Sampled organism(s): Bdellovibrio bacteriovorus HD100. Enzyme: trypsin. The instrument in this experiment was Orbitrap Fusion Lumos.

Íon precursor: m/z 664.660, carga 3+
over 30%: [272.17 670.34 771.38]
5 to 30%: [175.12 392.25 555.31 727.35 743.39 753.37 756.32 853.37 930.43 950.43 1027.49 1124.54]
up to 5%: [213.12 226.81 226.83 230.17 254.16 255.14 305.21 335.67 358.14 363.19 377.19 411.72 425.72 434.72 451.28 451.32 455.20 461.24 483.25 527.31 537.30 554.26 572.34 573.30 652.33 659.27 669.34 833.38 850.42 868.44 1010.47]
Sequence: [TMTpro]-SYDTPPPPMEVSDPR (very high)
Mods: a TMTpro tag on the N-terminus
Molecular formula: C81[13C]7H135N19[15N]2O29S
Theoretical neutral mass: 1990.9631 Da
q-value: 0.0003
Protein's organism: Bdellovibrio bacteriovorus
Measured neutral mass: 1990.958 Da
Stretches of unproven order: M9-E10, V11-D13
Peak annotations:
- 272.17: y2
- 771.38: b4
- 670.34: b3
- 753.37: b4-H2O
- 1027.49: y9
- 392.25: b1
- 555.31: b2
- 930.43: y8
- 1124.54: y10
- 175.12: y1
- 743.39: a4
- 255.14: y2-NH3
- 659.27: PMEVSD internal
- 455.20: PPME internal
- 358.14: PME internal
- 254.16: y2-H2O
- 527.31: a2
- 305.21: cleaved tag
- 573.30: y5
- 537.30: b2-H2O
- 652.33: b3-H2O
- 850.42: b5-H2O
- 833.38: y7
- 1010.47: y9-NH3
- 554.26: y10-NH3++
- 868.44: b5